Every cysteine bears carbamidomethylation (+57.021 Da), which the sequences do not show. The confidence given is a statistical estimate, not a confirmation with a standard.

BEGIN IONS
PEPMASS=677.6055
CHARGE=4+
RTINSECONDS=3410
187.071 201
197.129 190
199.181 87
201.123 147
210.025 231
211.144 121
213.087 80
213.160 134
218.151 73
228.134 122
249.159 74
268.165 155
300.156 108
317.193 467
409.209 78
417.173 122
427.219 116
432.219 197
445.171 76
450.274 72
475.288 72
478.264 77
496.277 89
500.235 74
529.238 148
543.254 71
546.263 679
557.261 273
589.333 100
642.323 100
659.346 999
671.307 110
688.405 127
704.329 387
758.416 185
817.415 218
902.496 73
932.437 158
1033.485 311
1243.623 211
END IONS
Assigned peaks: [(317.193, "y3"), (432.219, "y4"), (546.263, "y5"), (659.346, "y6"), (758.416, "y7"), (187.071, "b2"), (300.156, "b3"), (496.277, "b5"), (529.238, "y5-NH3"), (642.323, "y6-NH3"), (478.264, "b5-H2O"), (197.129, "internal-PV"), (211.144, "internal-LP"), (213.160, "internal-VL"), (228.134, "internal-LN"), (268.165, "internal-GLP")]
Ranked matches:
#1 EGLPVALDKHILGFDTGDAVLNDAAR - fairly confident
Mods: none
Calculated monoisotopic mass: 2706.3977 Da
Matched intensity: 54%
Bonds covered: 8 of 25
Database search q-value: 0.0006
Source protein: RNA transcription, translation and transport factor protein (rtraf, Q63ZS0)
Position in protein: 173-198
Further peaks fit a co-eluting peptide: QADFVQTPITDIFGGHMR, 3+, precursor 678.33. Ions: y5 557.261, y6 704.329, y7 817.415, y8 932.437, y9 1033.485, y11 1243.623

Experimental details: organism=Xenopus laevis. The study isolates L-bodies, RNA-protein condensates involved in RNA localization in Xenopus oocytes, and characterizes their proteome. Cross-linked stage II oocyte lysate was separated by size-exclusion chromatography, and void-volume fraction pools were immunoprecipitated with antibodies against an hnRNP protein or Staufen, or with control IgG, for LC-MS/MS. Recorded for this sample: material: oocyte lysate, cross-linked, size-exclusion void-volume fractions; time: stage II oocyte. The enzyme used for digestion was trypsin. The spectra were recorded on Q Exactive.